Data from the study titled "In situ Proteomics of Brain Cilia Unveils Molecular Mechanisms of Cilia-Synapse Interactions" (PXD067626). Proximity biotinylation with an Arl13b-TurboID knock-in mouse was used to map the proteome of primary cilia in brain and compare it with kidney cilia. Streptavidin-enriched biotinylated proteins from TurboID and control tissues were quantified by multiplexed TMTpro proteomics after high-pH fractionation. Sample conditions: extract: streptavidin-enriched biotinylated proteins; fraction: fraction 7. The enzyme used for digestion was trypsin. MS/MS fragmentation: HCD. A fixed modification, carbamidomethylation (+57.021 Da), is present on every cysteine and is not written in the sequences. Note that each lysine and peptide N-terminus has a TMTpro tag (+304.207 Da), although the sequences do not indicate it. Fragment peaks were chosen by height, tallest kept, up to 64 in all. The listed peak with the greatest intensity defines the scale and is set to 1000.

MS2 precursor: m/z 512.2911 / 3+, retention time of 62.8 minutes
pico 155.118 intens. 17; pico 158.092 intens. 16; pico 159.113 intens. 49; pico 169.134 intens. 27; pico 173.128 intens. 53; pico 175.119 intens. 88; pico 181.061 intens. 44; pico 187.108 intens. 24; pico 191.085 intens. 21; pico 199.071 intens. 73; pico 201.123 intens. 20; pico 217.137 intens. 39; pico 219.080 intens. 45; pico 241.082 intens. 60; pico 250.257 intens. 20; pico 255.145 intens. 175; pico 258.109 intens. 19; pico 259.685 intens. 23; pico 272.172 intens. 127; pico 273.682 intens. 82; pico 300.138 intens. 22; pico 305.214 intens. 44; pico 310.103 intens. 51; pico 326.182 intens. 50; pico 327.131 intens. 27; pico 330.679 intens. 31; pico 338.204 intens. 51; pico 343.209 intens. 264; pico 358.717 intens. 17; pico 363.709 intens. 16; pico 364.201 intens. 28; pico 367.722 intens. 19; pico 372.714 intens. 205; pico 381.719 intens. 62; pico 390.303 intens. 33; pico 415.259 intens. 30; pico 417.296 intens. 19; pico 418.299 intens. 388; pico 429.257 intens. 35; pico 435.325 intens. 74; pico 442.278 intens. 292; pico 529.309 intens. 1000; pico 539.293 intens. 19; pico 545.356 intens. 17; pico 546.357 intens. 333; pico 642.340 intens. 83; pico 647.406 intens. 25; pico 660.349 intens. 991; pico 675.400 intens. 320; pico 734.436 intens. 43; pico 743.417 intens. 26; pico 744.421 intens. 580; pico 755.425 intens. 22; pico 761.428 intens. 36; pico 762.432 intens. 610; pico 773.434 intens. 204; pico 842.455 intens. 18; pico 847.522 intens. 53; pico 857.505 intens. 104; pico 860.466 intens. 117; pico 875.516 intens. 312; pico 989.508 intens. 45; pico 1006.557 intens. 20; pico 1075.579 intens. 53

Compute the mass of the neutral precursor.
Applying (m/z − 1.00728) × 3 yields 1533.851 Da.

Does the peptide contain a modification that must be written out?
The answer is no.

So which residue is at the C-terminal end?
It is arginine (R).

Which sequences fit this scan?
LQESLMSVAPR - confident

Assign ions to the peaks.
[(175.119, "y1"), (272.172, "y2"), (343.209, "y3"), (442.278, "y4"), (529.309, "y5"), (660.349, "y6"), (330.679, "y6^2"), (773.434, "y7"), (860.466, "y8"), (989.508, "y9"), (418.299, "b1"), (546.357, "b2"), (675.400, "b3"), (762.432, "b4"), (875.516, "b5"), (1006.557, "b6"), (158.092, "y1-17"), (255.145, "y2-17"), (326.182, "y3-17"), (642.340, "y6-18"), (755.425, "y7-18"), (842.455, "y8-18"), (744.421, "b4-18"), (857.505, "b5-18"), (1075.579, "b7-18"), (390.303, "a1"), (647.406, "a3"), (734.436, "a4"), (847.522, "a5"), (159.113, "int. SV-28"), (173.128, "int. SL-28"), (187.108, "int. SV"), (191.085, "int. MS-28"), (201.123, "int. SL"), (219.080, "int. MS"), (258.109, "int. QE"), (305.214, "whole tag")]

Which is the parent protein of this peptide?
4-aminobutyrate aminotransferase, mitochondrial (Abat, P61922), residues 143 to 153.